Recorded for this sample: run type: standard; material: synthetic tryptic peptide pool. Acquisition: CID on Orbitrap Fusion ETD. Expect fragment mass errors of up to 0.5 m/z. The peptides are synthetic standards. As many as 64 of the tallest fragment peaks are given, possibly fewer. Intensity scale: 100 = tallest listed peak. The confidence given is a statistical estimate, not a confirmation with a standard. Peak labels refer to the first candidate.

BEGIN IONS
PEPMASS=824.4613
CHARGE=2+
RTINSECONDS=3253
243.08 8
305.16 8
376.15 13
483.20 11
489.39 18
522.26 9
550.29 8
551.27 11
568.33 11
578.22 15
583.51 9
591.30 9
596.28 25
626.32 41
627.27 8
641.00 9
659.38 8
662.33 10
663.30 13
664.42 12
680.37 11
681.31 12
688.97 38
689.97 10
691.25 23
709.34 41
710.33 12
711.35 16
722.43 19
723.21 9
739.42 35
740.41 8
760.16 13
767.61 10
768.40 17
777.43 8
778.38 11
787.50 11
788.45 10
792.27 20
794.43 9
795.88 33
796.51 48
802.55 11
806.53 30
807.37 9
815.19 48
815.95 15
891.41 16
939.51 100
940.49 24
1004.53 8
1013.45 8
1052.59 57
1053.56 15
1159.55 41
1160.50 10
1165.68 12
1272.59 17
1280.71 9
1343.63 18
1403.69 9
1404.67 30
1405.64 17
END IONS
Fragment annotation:
ion	m/z
y3	305.16
y4	376.15
y5	489.39
y6	626.32
y7	739.42
y9	939.51
y10	1052.59
y11	1165.68
y11^2	583.51
y12	1280.71
y12^2	641.00
y14^2	795.88
b4	483.20
b5	596.28
b6	709.34
b10	1159.55
b11	1272.59
b12	1343.63
b5-H2O	578.22
b6-H2O	691.25
b8-H2O	891.41
b9-H2O	1004.53
a5	568.33
a6	681.31
a7	794.43
y13^2 or y7-NH3	722.43
prec-H2O^2	815.19
y6 isotope	627.27
b6 isotope	710.33
y7 isotope	740.41
y9 isotope	940.49
y10 isotope	1053.56
b10 isotope	1160.50
Possible identities:
1. GFYDLLISIHLASAK, probability 98%
Mods: none
Theoretical neutral mass: 1646.9032 Da
Precursor error: +2.9 ppm
Matched intensity: 62%
Specificity: one end was not made by the enzyme
Order not shown by the fragments: F2-Y3, I7-S8, S13-K15